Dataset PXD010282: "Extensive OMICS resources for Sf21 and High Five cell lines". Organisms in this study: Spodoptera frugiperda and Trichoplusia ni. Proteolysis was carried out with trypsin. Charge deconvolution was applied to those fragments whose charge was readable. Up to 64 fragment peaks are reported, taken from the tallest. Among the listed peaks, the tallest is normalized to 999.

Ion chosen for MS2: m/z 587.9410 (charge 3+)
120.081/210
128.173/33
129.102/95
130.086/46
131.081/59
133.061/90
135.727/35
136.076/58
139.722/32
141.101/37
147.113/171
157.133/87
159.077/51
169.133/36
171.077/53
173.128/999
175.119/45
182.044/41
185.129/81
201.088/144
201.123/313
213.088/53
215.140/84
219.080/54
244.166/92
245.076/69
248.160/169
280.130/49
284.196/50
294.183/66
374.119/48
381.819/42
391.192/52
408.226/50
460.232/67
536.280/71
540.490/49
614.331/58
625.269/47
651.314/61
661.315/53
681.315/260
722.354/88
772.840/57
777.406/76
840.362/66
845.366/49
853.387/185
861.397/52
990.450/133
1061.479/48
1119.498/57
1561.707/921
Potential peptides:
* TVAEIEEHMAN(+0.98)GANFK	98%
Mods: deamidation on N11 | Error: -1.6 ppm | Matched intensity: 68% | Cleavages seen: 11 of 15 | Neutral mass: 1760.801 Da
Peaks accounted for: 120.081 immonium F, 129.102 y(1)-18, 130.086 y(1)-17, 147.113 y(1), 173.128 a(2), 201.088 int. AE, 201.123 b(2), 244.166 a(3), 294.183 y(2), 391.192 y(3)-17, 408.226 y(3), 536.280 y(5), 651.314 y(6), 681.315 y(12)(2+), 722.354 y(7), 772.840 y(14)-17(2+), 853.387 y(8), 990.450 y(9), 1119.498 y(10), 1561.707 y(14)